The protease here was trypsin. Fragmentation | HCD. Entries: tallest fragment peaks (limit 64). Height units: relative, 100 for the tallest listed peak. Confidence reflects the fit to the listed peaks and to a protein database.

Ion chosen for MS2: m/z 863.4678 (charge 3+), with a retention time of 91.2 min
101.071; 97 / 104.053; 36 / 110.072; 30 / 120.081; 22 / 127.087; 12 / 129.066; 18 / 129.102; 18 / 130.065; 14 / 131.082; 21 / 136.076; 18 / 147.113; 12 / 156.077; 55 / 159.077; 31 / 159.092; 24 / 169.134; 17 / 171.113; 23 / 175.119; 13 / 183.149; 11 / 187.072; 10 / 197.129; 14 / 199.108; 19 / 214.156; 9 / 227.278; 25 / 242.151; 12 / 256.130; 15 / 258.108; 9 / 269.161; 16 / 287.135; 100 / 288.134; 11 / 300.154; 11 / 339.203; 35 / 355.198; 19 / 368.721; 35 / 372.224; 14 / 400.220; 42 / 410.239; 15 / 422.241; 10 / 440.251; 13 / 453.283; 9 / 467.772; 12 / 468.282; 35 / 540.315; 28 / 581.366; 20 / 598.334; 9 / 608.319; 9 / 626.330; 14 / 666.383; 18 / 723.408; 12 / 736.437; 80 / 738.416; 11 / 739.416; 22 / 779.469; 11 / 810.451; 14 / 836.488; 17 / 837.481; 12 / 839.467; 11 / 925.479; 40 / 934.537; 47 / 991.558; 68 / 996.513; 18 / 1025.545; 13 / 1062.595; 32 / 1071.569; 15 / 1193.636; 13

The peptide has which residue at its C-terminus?
H, histidine.

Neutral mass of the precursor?
2587.382 Da, the result of (m/z minus 1.00728) times 3.

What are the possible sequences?
SAQLPLQTWLADAMAGPTPVSALIH, 90%

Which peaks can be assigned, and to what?
101.071 = imm Q; 104.053 = imm M; 110.072 = imm H; 129.066 = AG internal; 131.082 = a2; 156.077 = y1; 159.077 = b2; 159.092 = imm W; 169.134 = PV-CO internal; 171.113 = PT-CO internal; 187.072 = AD internal; 197.129 = PV internal; 199.108 = PT internal; 214.156 = QL-CO internal; 242.151 = QL internal; 256.130 = GPT internal; 258.108 = ADA internal; 269.161 = y2; 287.135 = b3; 288.134 = TW internal; 300.154 = LAD internal; 339.203 = QLP internal; 355.198 = PVSA internal; 368.721 = y7++; 372.224 = a4; 400.220 = b4; 410.239 = y8-H2O++; 440.251 = PLQT internal; 453.283 = y4; 467.772 = y9++; 468.282 = PVSAL internal; 540.315 = y5; 581.366 = PVSALI internal; 626.330 = PLQTW internal; 736.437 = y7; 738.416 = b7; 739.416 = PLQTWL internal; 837.481 = y8; 839.467 = b8; 934.537 = y9; 991.558 = y10; 1025.545 = b9; 1062.595 = y11; 1193.636 = y12